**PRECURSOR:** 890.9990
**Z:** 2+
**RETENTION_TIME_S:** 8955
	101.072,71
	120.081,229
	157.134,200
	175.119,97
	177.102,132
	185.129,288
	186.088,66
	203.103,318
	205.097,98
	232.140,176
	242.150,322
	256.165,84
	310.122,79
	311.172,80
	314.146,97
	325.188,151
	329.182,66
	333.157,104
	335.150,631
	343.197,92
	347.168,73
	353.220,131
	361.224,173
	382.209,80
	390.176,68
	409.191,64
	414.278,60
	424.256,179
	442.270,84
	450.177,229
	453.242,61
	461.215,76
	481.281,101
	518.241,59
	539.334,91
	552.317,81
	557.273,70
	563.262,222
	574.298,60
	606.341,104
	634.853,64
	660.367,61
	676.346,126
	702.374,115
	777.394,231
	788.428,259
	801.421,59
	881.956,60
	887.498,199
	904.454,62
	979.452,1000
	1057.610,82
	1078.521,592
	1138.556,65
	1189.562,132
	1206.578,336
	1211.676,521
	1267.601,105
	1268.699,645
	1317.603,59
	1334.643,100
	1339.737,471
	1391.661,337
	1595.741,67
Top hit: LAASVAGPGGLVGATLVDGR - 0.99
Mods: none
Molecular formula: C77H133N23O25
Precursor mass error: -0.5 ppm
Backbone bonds with an ion: 13 of 19
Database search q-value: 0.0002
Source protein: Ubiquitin carboxyl-terminal hydrolase 24 (USP24, A0A8V0ZQ83)
Protein positions: 675-694
Species: Gallus gallus
Precursor neutral mass: 1779.983 Da
Stretches of unproven order: L1-A2, P8-G9, G10-L11, G13-A14, T15-V17
Peak labels: y_14 at 1268.699 | y_13 at 1211.676 | y_15 at 1339.737 | b_2 at 185.129 | y_8 at 788.428 | a_2 at 157.134 | y_9 at 887.498 | b_5-18 at 424.256 | y_2 at 232.140 | b_4-18 at 325.188 | y_13^2 at 606.341 | internal PGGLVG at 481.281 | y_1 at 175.119 | b_4 at 343.197 | b_5 at 442.270 | b_3 at 256.165 | y_11 at 1057.610 | b_7-18 at 552.317 | y_3 at 347.168 | internal AASV at 329.182 | y_14^2 at 634.853 | y_6 at 660.367

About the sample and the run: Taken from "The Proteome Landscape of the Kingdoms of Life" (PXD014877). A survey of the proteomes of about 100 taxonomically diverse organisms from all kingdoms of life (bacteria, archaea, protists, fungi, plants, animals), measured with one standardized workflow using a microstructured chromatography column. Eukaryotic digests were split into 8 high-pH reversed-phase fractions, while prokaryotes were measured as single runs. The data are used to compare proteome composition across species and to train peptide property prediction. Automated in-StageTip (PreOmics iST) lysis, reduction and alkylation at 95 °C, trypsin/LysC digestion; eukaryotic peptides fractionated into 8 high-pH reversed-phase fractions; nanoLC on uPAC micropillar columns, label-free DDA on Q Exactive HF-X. Enzyme used for proteolysis: trypsin. The fragmentation method was HCD.